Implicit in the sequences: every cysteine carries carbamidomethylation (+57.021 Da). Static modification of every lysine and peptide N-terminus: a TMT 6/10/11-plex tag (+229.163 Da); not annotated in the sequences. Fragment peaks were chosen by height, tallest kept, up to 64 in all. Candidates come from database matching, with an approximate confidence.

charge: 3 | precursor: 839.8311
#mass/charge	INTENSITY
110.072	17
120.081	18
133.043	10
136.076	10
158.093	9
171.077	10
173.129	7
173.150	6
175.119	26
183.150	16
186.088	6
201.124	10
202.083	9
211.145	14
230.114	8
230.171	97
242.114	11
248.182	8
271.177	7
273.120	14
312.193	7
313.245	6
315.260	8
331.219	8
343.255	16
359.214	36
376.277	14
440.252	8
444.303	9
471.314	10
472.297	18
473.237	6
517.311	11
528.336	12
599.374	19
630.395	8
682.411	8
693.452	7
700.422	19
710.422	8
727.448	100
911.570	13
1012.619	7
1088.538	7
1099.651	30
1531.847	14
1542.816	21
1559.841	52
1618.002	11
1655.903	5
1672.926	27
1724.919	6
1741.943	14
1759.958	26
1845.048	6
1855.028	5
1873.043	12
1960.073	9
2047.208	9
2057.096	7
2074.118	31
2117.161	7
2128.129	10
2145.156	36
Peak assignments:
y1 +K	376.277
y4 +GLF	693.452
y10	1618.002
b1 +E	359.214
b2 +I	472.297
a1	331.219
a2	444.303
F immonium	120.081
intact tag	230.171
Putative peptide: EIPETTPIEEVKGLFK
How sure: fairly confident
Other contenders: none
Modifications: only the fixed ones | Theoretical neutral mass: 2516.4710 Da | Precursor mass error: +0.2 ppm | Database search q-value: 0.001 | Source protein: La-related protein 4 (LARP4, Q71RC2) | Position in protein: 205-220 | Taxon: Homo sapiens | Observed mass: 2516.471 Da | Residues whose order the peaks leave open: P3-T6, P7-K12, G13-F15

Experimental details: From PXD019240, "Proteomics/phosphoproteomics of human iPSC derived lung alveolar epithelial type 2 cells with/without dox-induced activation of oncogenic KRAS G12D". Derived from Homo sapiens. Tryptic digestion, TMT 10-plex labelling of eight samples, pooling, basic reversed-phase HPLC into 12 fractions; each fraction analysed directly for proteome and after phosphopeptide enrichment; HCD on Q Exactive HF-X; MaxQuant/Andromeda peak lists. Enzyme: trypsin. Instrument of acquisition: Q Exactive HF-X. These are deconvoluted peaks, so an ion of higher charge, the precursor included, can appear at its 1+ m/z.